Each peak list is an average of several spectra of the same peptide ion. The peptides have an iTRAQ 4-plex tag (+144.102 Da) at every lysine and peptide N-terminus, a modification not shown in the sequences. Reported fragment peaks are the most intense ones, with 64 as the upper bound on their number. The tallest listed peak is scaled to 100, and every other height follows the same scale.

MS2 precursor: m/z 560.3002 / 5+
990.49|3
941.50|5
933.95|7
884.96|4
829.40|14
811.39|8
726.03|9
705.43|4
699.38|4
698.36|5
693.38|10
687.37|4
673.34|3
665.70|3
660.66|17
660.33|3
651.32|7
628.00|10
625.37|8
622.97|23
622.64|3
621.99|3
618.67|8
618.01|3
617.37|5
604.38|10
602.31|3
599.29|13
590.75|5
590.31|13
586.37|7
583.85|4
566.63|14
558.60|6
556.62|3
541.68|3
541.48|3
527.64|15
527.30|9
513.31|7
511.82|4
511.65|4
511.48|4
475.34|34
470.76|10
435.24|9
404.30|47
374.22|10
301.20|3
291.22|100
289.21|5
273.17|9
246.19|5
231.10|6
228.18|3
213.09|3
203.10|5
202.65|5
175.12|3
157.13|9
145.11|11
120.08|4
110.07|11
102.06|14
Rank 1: QTPMASS[Phospho]PRPKMDAILTEAIK
P(correct): 0.80
Alternatives: QTPMAS[Phospho]SPRPKMDAILTEAIK 0.20
Peak labels for the leading candidate: 291.22 y1 | 404.30 y2 | 202.65 y2++ | 475.34 y3 | 604.38 y4 | 705.43 y5 | 273.17 b1 | 374.22 b2 | 602.31 b4 | 673.34 b5 | 599.29 b13+++ | 933.95 b14++ | 622.97 b14+++ | 990.49 b15++ | 660.66 b15+++ | 698.36 b16+++ | 586.37 y4-H2O | 829.40 b7-H3PO4 | 590.31 b10-H3PO4++ | 884.96 b14-H3PO4++ | 941.50 b15-H3PO4++ | 203.10 internal-TE-CO | 213.09 internal-TE-H2O | 231.10 internal-TE | 687.37 internal-PKMDA | 102.06 imm E | 145.11 cleaved tag

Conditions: Species: Mus musculus. Note that fragmentation was by HCD.